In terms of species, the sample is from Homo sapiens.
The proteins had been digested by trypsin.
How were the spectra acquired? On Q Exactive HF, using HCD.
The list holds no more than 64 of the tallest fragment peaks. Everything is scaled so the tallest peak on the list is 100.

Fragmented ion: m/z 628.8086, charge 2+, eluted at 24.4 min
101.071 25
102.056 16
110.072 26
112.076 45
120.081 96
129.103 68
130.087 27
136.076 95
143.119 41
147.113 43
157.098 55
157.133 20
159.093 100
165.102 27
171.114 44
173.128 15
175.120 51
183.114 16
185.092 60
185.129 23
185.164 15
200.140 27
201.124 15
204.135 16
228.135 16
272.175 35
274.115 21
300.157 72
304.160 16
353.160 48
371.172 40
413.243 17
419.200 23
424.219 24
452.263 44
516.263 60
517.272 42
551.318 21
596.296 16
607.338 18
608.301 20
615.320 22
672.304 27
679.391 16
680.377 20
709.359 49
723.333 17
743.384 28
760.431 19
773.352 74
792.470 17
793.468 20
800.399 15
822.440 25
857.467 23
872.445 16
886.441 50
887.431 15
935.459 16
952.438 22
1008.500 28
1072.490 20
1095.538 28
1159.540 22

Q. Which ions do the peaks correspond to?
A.
y1 +K: 147.11
y2 +G: 204.14
y4 +YG: 424.22
y6 +TM[Oxidation]: 672.30
y7 +T: 773.35
y8 +I: 886.44
y10 +SW: 1159.54
b2 +PS: 185.09
b3 +W: 371.17
y1-H2O: 129.10
y1-NH3: 130.09
y6-CH4SO: 608.30
y8-CH4SO: 822.44
b3-H2O: 353.16
a2: 157.10
Y immonium: 136.08
W immonium: 159.09

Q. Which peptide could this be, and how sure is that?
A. PSWITTM[Oxidation]YGGK - very high